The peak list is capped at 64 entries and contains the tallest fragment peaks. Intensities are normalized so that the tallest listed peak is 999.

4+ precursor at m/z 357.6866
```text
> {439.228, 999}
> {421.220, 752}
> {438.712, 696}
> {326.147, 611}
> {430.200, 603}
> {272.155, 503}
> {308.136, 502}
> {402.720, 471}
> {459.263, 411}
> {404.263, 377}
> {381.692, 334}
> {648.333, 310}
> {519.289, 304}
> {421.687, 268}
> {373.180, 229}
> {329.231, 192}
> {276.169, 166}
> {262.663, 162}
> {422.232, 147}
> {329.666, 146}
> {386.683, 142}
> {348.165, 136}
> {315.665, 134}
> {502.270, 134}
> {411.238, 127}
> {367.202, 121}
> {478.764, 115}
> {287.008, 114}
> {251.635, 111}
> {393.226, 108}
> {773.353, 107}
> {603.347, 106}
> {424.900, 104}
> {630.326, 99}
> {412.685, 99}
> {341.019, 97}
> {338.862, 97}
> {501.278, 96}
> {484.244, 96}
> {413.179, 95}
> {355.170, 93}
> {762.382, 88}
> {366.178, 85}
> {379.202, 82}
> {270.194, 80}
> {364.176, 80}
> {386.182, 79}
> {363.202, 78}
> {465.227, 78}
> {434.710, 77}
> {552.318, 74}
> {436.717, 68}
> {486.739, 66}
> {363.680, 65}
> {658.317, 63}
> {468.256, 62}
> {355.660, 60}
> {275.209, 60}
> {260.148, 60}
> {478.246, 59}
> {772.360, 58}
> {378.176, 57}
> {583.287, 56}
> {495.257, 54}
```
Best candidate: THSLINNEDTRK, very high, 99%
Mods: none
Molecular formula: C58H98N20O22
Precursor mass error: +0.6 ppm
Intensity explained: 56%
Cleavages seen: 7 of 11
Protein match: PrkA protein (prkA, Q1D060)
Observed mass: 1426.717 Da
Identified fragments: 404.263 y3, 519.289 y4, 260.148 y4++, 648.333 y5, 762.382 y6, 381.692 y6++, 438.712 y7++, 495.257 y8++, 326.147 b3, 439.228 b4, 552.318 b5, 501.278 y4-H2O, 502.270 y4-NH3, 251.635 y4-NH3++, 630.326 y5-H2O, 315.665 y5-H2O++, 373.180 y6-NH3++, 430.200 y7-NH3++, 486.739 y8-NH3++, 308.136 b3-H2O, 421.220 b4-H2O, 411.238 a4

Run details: Derived from Myxococcus xanthus DK 1622. Recorded for this sample: strain: DK1622 background; material: cells. Protease for the digest: trypsin. The mass spectrometer used was Orbitrap Exploris 480, with HCD as the fragmentation method.